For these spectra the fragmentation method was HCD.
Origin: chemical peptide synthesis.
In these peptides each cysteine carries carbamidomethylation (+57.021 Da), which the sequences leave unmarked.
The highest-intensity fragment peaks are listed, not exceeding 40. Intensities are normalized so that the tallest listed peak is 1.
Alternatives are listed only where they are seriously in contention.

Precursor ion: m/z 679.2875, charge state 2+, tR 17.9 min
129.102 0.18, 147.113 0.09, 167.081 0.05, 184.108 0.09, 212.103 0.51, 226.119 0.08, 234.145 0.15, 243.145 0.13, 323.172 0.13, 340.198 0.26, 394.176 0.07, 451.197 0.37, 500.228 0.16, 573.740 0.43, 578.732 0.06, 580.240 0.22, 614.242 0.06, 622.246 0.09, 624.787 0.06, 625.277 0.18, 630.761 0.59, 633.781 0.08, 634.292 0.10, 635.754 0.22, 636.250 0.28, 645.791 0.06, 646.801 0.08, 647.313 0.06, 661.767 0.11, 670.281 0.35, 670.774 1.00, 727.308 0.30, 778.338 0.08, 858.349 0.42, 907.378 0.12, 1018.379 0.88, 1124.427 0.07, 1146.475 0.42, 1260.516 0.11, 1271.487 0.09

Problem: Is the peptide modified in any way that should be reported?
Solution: No, none.

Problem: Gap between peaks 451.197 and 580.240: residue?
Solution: The gap is 129.043, which matches glutamate (E), residue mass 129.043.

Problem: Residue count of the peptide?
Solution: 11 amino acid residues.

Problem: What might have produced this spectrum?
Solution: PNKCMFEGCSK - 99%

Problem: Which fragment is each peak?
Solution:
y1-H2O 129.102
y1 147.113
a2 184.108
b2 212.103
y2 234.145
internal-NK 243.145
b3-NH3 323.172
b3 340.198
y3 394.176
y4 451.197
b4 500.228
y9 2+ 573.740
y5 580.240
b5-NH3 614.242
y10-NH3 2+ 622.246
y10 2+ 630.761
parent-H2O 2+ 670.281
parent-NH3 2+ 670.774
y6 727.308
b6 778.338
y7 858.349
b7 907.378
y8 1018.379
b9 1124.427
y9 1146.475
y10 1260.516

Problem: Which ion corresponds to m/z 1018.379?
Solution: m/z 1018.379 is y8: the last 8 residues (CMFEGCSK), charge 1+.

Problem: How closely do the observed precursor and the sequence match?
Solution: Calculated m/z: 679.2885; error: -1.5 ppm.

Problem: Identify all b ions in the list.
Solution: b2, b3, b4, b6, b7 and b9.